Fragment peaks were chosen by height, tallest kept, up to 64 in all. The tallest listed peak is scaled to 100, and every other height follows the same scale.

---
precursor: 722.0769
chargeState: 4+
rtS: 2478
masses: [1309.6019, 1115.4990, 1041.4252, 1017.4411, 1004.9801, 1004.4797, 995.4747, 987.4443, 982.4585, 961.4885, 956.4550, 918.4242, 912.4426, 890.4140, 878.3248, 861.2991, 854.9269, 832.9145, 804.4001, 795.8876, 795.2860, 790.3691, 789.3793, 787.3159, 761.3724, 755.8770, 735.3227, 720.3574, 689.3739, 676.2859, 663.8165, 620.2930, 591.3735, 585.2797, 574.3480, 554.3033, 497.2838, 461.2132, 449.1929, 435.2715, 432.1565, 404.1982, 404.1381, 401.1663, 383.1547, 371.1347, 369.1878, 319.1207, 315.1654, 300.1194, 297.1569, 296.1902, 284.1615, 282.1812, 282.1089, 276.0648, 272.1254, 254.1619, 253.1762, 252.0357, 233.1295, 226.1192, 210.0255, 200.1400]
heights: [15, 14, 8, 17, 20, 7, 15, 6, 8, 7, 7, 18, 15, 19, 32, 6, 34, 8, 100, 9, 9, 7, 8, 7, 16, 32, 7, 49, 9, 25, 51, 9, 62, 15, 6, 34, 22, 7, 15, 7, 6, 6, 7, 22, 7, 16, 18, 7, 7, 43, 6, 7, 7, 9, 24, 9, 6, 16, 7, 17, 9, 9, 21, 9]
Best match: AKDC[Carbamidomethyl]WGC[Carbamidomethyl]PSDTPALSTC[Carbamidomethyl]SNADIFRR (0.90)
Mods: carbamidomethylation on C4, carbamidomethylation on C7 and carbamidomethylation on C17 | Chemical formula: C119H185N37O41S3 | Monoisotopic mass: 2884.2691 Da | Precursor mass error: +3.3 ppm | Explained intensity: 57% | Bond coverage: 11 of 24 | Order not shown by the fragments: A1-K2, C4-C7, P8-S9, T16-D21, I22-R25
Fragment ions:
| m/z | ion |
|---|---|
| 591.37 | y4 |
| 296.19 | y4 2+ |
| 620.29 | y10 2+ |
| 663.82 | y11 2+ |
| 720.36 | y12 2+ |
| 755.88 | y13 2+ |
| 804.40 | y14 2+ |
| 854.93 | y15 2+ |
| 912.44 | y16 2+ |
| 1004.48 | y18 2+ |
| 200.14 | b2 |
| 315.17 | b3 |
| 878.32 | b7 |
| 574.35 | y4-NH3 |
| 689.37 | y5-NH3 |
| 961.49 | y8-NH3 |
| 1309.60 | y11-NH3 |
| 795.89 | y14-NH3 2+ |
| 995.47 | y18-H2O 2+ |
| 297.16 | b3-H2O |
| 861.30 | b7-NH3 |
| 276.06 | internal DC[Carbamidomethyl] |
| 282.11 | internal PSD-H2O |
| 282.18 | internal PAL |
| 300.12 | internal PSD |
| 401.17 | internal PSDT |
| 404.14 | internal C[Carbamidomethyl]WG |

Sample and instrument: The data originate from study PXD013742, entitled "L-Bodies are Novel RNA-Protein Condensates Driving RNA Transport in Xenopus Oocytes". The biological material was derived from Xenopus laevis. The study isolates L-bodies, RNA-protein condensates involved in RNA localization in Xenopus oocytes, and characterizes their proteome. Cross-linked stage II oocyte lysate was separated by size-exclusion chromatography, and void-volume fraction pools were immunoprecipitated with antibodies against an hnRNP protein or Staufen, or with control IgG, for LC-MS/MS. Experimental condition: material: oocyte lysate, cross-linked, size-exclusion void-volume fractions; time: stage II oocyte; treatment: control IgG immunoprecipitation. Digestion protease: trypsin. The mass spectrometer used for acquisition was Q Exactive.